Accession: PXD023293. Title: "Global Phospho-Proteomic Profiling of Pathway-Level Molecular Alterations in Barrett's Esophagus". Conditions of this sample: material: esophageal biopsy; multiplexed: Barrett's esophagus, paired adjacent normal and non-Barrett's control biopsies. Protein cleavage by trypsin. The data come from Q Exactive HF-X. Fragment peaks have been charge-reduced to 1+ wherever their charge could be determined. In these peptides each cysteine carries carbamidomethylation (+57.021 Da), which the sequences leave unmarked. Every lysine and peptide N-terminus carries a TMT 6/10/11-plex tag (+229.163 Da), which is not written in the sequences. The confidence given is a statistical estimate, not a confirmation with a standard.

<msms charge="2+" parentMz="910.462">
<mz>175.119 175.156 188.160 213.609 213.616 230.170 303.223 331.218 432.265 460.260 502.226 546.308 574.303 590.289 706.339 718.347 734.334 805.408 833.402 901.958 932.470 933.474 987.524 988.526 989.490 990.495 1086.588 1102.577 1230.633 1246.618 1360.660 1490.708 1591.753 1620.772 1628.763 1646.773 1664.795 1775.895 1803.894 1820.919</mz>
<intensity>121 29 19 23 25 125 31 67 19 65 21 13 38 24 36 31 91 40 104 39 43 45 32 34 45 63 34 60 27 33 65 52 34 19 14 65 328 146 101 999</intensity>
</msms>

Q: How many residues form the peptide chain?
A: The peptide is 14 residues long.

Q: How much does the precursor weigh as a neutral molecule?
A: Computed: 1818.909 Da. Method: (m/z − 1.00728) × 2.

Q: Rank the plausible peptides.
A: {"TENCVVGIQANTER": "99%"}

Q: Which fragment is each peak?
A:
230.170  tag ion
175.119  y1
833.402  b5
734.334  b4
331.218  b1
460.260  b2
1360.660  y12
1102.577  b8
989.490  b7
933.474  b6 M+1
932.470  b6
805.408  a5
574.303  b3
706.339  a4
1086.588  y10
988.526  y9 M+1
1246.618  y11
987.524  y9
718.347  y6
303.223  a1
1230.633  b9
590.289  y5
502.226  y4-NH3
432.265  a2
546.308  a3